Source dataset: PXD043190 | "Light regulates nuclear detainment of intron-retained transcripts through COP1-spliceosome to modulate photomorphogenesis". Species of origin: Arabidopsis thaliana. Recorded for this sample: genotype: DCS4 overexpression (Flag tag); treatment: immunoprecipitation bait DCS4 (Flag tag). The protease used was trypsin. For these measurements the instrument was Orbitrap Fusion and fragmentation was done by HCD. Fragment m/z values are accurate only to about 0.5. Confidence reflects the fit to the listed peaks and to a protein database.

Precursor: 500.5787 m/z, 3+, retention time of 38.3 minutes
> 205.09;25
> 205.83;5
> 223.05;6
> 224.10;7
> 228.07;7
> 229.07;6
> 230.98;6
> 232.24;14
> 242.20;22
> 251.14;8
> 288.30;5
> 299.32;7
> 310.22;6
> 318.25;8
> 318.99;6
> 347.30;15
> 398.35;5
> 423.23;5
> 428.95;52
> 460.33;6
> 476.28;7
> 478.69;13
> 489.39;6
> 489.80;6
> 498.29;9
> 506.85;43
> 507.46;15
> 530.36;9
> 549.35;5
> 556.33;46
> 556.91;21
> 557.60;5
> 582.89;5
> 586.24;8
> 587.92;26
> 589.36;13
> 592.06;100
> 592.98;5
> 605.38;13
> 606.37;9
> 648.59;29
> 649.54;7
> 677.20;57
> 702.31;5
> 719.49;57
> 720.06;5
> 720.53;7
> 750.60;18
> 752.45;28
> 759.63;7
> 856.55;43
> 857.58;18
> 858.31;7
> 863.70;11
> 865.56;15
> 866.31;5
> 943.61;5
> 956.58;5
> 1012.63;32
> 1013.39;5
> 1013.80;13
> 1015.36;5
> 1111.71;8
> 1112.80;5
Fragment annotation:
m/z 347.30: y3 +GRD
m/z 476.28: y4 +E
m/z 605.38: y5 +E
m/z 719.49: y6 +N
m/z 856.55: y7 +H
m/z 428.95: y7 2+
m/z 478.69: y8 2+ +V
m/z 1012.63: y9 +G
m/z 506.85: y9 2+
m/z 1111.71: y10 +V
m/z 556.33: y10 2+
m/z 592.06: y11 2+ +A
m/z 648.59: y12 2+ +L
m/z 677.20: y13 2+ +G
m/z 205.09: b2 +FG
m/z 318.25: b3 +L
m/z 857.58: y7 M+1
m/z 1112.80: y10 M+1
Putative peptide: FGLAVGVHNEEGRD
Conf.: 99%
Modifications: none
Molecular formula: C64H98N20O22
Monoisotopic mass: 1498.7165 Da
Precursor error: -1.5 ppm
Share of listed intensity explained: 58%
Bonds covered: 11 of 13
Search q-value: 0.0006
Cleavage: one end was not made by the enzyme